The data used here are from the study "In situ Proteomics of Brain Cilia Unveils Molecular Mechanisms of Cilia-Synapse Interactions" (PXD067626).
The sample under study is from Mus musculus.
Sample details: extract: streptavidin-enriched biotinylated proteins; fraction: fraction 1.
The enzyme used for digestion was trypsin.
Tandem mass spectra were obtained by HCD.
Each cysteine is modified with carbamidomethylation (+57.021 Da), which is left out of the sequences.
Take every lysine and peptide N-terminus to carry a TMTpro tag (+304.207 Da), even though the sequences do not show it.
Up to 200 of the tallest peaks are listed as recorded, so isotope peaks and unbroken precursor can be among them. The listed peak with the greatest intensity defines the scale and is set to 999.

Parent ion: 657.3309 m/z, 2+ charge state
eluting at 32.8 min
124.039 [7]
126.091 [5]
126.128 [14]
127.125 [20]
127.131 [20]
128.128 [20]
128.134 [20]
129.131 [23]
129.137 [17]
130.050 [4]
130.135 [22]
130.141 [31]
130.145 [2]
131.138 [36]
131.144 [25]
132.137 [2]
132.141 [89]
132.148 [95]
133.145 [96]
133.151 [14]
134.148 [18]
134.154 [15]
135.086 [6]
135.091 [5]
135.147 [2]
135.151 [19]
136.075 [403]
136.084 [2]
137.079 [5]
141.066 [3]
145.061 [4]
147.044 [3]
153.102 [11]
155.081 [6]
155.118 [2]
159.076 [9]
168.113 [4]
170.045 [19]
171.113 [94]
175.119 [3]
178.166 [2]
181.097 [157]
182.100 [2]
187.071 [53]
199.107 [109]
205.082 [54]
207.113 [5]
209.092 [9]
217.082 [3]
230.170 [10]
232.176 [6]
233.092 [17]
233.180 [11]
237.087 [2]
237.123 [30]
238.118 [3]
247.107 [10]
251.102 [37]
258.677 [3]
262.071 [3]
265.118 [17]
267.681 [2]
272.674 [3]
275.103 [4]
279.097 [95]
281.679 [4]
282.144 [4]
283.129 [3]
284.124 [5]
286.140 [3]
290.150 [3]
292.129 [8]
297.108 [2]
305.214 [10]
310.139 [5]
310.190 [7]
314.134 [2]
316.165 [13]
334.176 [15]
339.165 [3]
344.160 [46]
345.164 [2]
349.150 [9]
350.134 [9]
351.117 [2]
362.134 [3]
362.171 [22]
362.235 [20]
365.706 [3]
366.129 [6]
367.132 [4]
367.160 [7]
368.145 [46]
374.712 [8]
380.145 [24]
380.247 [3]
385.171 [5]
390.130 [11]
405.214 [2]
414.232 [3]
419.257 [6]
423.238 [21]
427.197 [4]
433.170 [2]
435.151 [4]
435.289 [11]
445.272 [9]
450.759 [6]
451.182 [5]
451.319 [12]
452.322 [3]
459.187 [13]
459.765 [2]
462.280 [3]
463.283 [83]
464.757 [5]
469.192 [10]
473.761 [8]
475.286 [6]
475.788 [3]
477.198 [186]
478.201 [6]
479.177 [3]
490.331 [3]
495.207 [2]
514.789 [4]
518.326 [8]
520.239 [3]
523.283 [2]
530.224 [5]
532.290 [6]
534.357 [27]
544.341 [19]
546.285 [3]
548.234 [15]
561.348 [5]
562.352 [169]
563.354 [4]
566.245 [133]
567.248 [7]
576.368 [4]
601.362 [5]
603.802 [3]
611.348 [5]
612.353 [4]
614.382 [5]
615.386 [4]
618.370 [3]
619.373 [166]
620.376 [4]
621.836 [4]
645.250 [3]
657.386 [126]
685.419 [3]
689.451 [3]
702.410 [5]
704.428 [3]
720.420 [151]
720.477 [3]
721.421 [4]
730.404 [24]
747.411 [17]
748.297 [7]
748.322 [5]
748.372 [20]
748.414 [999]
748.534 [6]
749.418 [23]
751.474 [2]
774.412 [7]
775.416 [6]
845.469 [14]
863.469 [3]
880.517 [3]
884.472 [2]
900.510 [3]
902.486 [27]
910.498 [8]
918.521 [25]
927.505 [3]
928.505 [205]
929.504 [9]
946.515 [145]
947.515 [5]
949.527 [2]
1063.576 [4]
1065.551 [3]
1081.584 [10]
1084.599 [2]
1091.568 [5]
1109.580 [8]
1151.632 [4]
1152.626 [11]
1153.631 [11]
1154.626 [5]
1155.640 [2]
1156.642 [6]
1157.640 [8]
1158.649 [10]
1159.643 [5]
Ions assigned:
* 205.082 = y2
* 368.145 = y3
* 469.192 = y4
* 566.245 = y5
* 362.235 = b1
* 463.283 = b2
* 562.352 = b3
* 619.373 = b4
* 748.414 = b5
* 845.469 = b6
* 946.515 = b7
* 1109.580 = b8
* 187.071 = y2-H2O
* 350.134 = y3-H2O
* 451.182 = y4-H2O
* 548.234 = y5-H2O
* 445.272 = b2-H2O
* 544.341 = b3-H2O
* 601.362 = b4-H2O
* 730.404 = b5-H2O
* 928.505 = b7-H2O
* 1091.568 = b8-H2O
* 435.289 = a2
* 534.357 = a3
* 720.420 = a5
* 918.521 = a7
* 1081.584 = a8
* 171.113 = int PT-CO
* 181.097 = int PT-H2O
* 199.107 = int PT
* 237.123 = int TY-CO
* 247.107 = int TY-H2O
* 251.102 = int YD-CO
* 265.118 = int TY
* 279.097 = int YD
* 284.124 = int GEP
* 286.140 = int VGE
* 344.160 = int PTY-H2O
* 362.134 = int TYD-H2O
* 362.171 = int PTY
* 380.145 = int TYD
* 385.171 = int GEPT
* 477.198 = int PTYD
* 136.075 = imm Y
* 305.214 = tag ion
* 126.128 = tag reporter
* 127.125 = tag reporter
* 127.131 = tag reporter
* 128.128 = tag reporter
* 128.134 = tag reporter
* 129.131 = tag reporter
* 129.137 = tag reporter
* 130.135 = tag reporter
* 130.141 = tag reporter
* 130.145 = tag reporter
* 131.138 = tag reporter
* 131.144 = tag reporter
* 132.137 = tag reporter
* 132.141 = tag reporter
* 132.148 = tag reporter
* 133.145 = tag reporter
* 133.151 = tag reporter
* 134.148 = tag reporter
* 134.154 = tag reporter
* 135.147 = tag reporter
* 135.151 = tag reporter
* 137.079 = imm Y 13C
* 182.100 = int PT-H2O 13C
* 345.164 = int PTY-H2O 13C
* 478.201 = int PTYD 13C
* 563.354 = b3 13C
* 567.248 = y5 13C
* 620.376 = b4 13C
* 721.421 = a5 13C
* 749.418 = b5 13C
* 929.504 = b7-H2O 13C
* 947.515 = b7 13C
Ranking:
1) GTVGEPTYDA | 99%
Molecular formula: C51[13C]7H89N11[15N]2O21 | Monoisotopic mass: 1312.6472 Da | Matched intensity: 84% | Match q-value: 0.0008 | Source protein: Cytoplasmic dynein 1 heavy chain 1 (Dync1h1, Q9JHU4) | Position in protein: 3892-3901 | Organism: Mus musculus | Precursor neutral mass: 1312.647 Da | Order not fixed by the main ion series: D9-A10